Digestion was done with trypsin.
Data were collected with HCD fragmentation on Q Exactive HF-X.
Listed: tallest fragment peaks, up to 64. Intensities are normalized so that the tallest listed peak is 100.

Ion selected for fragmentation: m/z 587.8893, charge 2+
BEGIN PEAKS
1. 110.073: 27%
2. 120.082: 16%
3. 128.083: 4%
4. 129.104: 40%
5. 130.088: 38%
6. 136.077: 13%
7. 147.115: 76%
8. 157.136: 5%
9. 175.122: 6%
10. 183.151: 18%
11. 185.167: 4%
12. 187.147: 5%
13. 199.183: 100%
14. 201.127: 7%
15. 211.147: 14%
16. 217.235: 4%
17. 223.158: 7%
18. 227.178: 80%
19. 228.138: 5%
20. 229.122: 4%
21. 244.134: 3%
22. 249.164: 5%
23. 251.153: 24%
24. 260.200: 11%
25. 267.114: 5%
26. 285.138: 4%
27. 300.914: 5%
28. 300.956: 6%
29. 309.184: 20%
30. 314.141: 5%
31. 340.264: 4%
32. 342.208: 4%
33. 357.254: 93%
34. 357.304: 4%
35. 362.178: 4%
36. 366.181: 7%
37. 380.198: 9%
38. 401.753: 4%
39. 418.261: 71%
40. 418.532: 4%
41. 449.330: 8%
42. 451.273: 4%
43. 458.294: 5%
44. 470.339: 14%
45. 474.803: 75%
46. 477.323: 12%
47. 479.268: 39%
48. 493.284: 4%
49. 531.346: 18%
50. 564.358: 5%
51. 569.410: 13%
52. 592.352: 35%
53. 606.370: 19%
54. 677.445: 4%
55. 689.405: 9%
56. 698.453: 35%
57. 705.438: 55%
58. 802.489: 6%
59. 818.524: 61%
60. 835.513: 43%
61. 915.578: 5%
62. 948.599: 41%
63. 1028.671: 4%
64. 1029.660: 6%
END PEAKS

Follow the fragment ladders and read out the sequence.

The precursor m/z of 587.8893 at charge 2+ translates to a neutral mass of 1173.764 Da.

y series, C-terminal residue first, counted from water plus a proton (19.018):
y1 147.115: +128.097 = K
y2 260.200: +113.085 = L/I
y3 357.254: +97.054 = P
y4 470.339: +113.085 = L/I
y5 569.410: +99.071 = V
y6 698.453: +129.043 = E
y7 835.513: +137.060 = H
y8 948.599: +113.086 = L/I
Gap from the last y ion to MH+: 226.17 = tentatively L/I + L/I

Stepping through the b ions from the N-terminus, beginning from a proton (1.007):
b2 227.178: +226.171 = tentatively L/I + L/I
b3 340.264: +113.086 = L/I
b4 477.323: +137.059 = H
b5 606.370: +129.047 = E
b6 705.438: +99.068 = V
b7 818.524: +113.086 = L/I
b8 915.578: +97.054 = P
b9 1028.671: +113.093 = L/I
Mass difference, last b ion to MH+ minus H2O: 128.09 = K

Result: {226.171}LHEVLPLK, incomplete where a mass is shown. Any L could be I.

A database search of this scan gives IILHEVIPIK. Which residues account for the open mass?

Gap 226.171 -> II (226.168)
The peptide's calculated mass is 1173.749 Da.

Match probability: 99%
Marked peaks: imm(H) = 110.073; y1-H2O = 129.104; y1-NH3 = 130.088; y1 = 147.115; IP-CO internal = 183.151; a2 = 199.183; EV-CO internal = 201.127; IP internal = 211.147; LH-CO internal = 223.158; b2 = 227.178; EV internal = 229.122; LH internal = 251.153; y2 = 260.200; HE internal = 267.114; b3 = 340.264; EVI internal = 342.208; y3 = 357.254; HEV internal = 366.181; LHE internal = 380.198; y7^2 = 418.261; a4 = 449.330; b8^2 = 458.294; y4 = 470.339; y8^2 = 474.803; b4 = 477.323; LHEV internal = 479.268; ILHE internal = 493.284; y9^2 = 531.346; y5 = 569.410; b5 = 606.370; a6 = 677.445; y6 = 698.453; b6 = 705.438; b7 = 818.524; y7 = 835.513; b8 = 915.578; y8 = 948.599; b9 = 1028.671